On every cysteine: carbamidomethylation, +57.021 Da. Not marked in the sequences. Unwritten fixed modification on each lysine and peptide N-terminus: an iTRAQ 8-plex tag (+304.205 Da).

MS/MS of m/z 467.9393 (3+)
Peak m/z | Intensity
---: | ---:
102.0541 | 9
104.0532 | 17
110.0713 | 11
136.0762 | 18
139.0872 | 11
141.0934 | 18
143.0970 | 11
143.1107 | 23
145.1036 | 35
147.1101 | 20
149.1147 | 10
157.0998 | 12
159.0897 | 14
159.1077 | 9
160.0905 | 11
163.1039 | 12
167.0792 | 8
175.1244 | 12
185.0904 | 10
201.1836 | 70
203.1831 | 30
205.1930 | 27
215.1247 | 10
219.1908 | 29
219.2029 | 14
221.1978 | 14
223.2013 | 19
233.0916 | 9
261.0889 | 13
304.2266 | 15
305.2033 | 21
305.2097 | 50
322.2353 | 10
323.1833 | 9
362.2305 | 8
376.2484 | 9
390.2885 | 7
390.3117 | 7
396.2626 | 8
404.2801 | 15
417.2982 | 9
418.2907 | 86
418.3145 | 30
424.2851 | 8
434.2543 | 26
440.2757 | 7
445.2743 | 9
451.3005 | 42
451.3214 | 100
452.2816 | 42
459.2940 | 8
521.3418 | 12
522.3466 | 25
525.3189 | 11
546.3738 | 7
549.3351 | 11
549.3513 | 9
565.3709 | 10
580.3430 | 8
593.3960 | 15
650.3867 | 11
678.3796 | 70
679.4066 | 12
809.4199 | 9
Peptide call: IMEMAAK
Estimated probability: 0.99
Mods: only the fixed ones
Formula: C47[13C]14H108N14[15N]2O16S2
Theoretical neutral mass: 1400.7981 Da
Precursor mass error: -1.4 ppm
Matched intensity: 33%
Taxon: Felis catus
Order not fixed by the main ion series: none
Marked peaks: {"y1": 451.3214, "y2": 522.3466, "y3": 593.3960, "b1": 418.2907, "b2": 549.3351, "b3": 678.3796, "b4": 809.4199, "a2": 521.3418, "a3": 650.3867, "immonium E": 102.0541, "immonium M": 104.0532, "tag ion": 305.2097}

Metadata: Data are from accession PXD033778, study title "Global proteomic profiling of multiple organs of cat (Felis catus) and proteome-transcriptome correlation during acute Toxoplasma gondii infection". The sample was taken from Felis catus. Experimental condition: time: 7 days post-infection. Protease used: trypsin. Run on TripleTOF 5600.